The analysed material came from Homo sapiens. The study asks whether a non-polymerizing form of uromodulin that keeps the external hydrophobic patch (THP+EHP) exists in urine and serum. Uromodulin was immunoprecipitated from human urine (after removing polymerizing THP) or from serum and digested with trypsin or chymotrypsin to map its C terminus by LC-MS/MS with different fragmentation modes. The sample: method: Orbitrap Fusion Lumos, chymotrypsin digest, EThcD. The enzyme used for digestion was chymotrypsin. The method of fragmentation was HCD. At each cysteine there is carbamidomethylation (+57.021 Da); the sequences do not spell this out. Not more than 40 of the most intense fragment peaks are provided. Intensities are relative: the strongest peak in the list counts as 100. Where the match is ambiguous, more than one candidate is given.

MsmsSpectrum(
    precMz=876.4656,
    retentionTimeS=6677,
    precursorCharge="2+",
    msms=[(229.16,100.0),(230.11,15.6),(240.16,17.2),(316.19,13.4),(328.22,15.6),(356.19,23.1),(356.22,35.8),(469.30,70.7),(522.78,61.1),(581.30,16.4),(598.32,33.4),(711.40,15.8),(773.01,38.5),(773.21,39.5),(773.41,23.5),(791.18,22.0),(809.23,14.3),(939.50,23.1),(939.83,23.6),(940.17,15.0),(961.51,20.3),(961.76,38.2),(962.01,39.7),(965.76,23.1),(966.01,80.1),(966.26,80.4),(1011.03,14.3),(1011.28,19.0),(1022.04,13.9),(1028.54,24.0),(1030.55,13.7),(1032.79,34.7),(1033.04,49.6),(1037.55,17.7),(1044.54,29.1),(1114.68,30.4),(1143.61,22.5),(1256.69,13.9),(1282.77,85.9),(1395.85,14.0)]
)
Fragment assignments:
mz,ion
522.78,b10^2
1044.54,b10
773.41,b7
1143.61,b11
961.51,y9-18
1256.69,b12
Call: SIAKFPEDGVVITQTF (0.30)